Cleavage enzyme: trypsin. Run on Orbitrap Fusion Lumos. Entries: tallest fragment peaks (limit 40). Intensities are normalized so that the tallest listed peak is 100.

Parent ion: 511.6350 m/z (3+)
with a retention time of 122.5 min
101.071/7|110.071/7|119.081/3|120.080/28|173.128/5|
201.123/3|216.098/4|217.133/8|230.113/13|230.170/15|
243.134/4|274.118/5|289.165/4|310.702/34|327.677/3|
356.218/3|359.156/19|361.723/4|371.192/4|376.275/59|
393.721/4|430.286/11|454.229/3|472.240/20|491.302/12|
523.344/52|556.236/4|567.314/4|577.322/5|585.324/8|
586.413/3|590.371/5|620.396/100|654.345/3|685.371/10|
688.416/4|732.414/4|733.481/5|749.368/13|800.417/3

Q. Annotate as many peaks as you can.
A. y1 (376.275), y2 (523.344), y3 (620.396), y3^2 (310.702), y4 (733.481), b2 (230.113), b3 (359.156), b4 (472.240), b5 (585.324), b7 (800.417), b4-H2O (454.229), b5-H2O (567.314), b6-H2O (654.345), internal LS-CO (173.128), internal LS (201.123), internal SQ (216.098), internal EL (243.134), internal ELL (356.218), internal QEL (371.192), imm(Q) (101.071), imm(F) (120.080), cleaved tag (230.170)

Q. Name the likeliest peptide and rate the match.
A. TQELLSQLPFK[TMT6plex]
Reliability: 0.99